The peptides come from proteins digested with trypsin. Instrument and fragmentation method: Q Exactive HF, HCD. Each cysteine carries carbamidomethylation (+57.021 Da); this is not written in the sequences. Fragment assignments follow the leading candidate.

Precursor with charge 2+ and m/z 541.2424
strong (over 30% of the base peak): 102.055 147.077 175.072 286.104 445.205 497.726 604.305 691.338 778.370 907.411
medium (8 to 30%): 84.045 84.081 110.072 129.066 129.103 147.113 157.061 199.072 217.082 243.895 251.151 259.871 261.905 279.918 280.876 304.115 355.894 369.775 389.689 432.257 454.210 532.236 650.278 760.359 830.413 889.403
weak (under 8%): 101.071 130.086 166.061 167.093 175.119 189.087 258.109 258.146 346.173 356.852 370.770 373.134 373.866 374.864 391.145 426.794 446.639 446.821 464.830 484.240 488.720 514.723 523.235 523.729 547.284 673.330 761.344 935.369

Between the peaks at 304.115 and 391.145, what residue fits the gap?
The residue mass of serine (S) is 87.032, which matches the gap of 87.030.

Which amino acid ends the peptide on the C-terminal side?
K, lysine.

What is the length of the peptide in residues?
Its length is 10 residues.

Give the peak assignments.
y1 at 147.113; y3 at 432.257; y4 at 547.284; y5 at 604.305; y6 at 691.338; y6(2+) at 346.173; y7 at 778.370; y7(2+) at 389.689; y8 at 907.411; y8(2+) at 454.210; y9(2+) at 497.726; b2 at 175.072; b3 at 304.115; b4 at 391.145; b9 at 935.369; y1-18 at 129.103; y1-17 at 130.086; y2-18 at 258.146; y6-18 at 673.330; y7-18 at 760.359; y7-17 at 761.344; y8-18 at 889.403; y8-18(2+) at 445.205; y9-18(2+) at 488.720; b2-18 at 157.061; b3-18 at 286.104; b4-18 at 373.134; a2 at 147.077; prec-18(2+) at 532.236; internal-SE-28 at 189.087; internal-SE-18 at 199.072; internal-SE at 217.082; E-18 immonium at 84.045; K-17 immonium at 84.081; E immonium at 102.055

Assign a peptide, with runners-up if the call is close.
SSESSGDREK [confident, 99%]

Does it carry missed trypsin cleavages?
Yes; the enzyme missed 1, after R8.

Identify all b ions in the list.
b2, b3, b4 and b9.